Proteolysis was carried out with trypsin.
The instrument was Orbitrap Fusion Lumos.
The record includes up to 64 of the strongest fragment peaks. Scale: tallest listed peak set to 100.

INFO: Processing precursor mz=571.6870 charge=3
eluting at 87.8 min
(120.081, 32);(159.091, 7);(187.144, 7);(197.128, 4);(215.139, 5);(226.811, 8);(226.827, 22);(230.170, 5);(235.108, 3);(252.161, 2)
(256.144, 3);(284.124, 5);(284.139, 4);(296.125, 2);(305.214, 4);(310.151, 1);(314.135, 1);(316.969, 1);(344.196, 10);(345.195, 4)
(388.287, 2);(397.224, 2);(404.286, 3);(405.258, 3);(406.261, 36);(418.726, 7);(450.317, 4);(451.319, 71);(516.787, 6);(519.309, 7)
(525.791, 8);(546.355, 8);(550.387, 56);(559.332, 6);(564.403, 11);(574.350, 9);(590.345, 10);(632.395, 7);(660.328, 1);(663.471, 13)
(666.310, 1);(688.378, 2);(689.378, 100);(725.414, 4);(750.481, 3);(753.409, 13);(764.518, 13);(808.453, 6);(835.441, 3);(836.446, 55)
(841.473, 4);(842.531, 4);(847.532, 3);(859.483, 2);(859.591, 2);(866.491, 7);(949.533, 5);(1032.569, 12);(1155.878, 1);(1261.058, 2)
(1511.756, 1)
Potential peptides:
  [+304.2071]-TPADFLTLVK[+304.2071]	high, 99%
Modified residues: a TMTpro tag on the N-terminus and a TMTpro tag on K10
Backbone bonds with an ion: 8 of 9
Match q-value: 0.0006
Measured neutral mass: 1712.039 Da
Annotated peaks:
F immonium 120.081
internal LT-CO 187.144
internal LT-H2O 197.128
internal LT 215.139
internal PAD 284.124
cleaved tag 305.214
b(1) 406.261
y(1) 451.319
a(3) 546.355
y(2) 550.387
b(3) 574.350
y(3) 663.471
b(4) 689.378
y(4) 764.518
a(5) 808.453
b(5) 836.446
y(5)-H2O 859.591
b(6) 949.533
b(7)-H2O 1032.569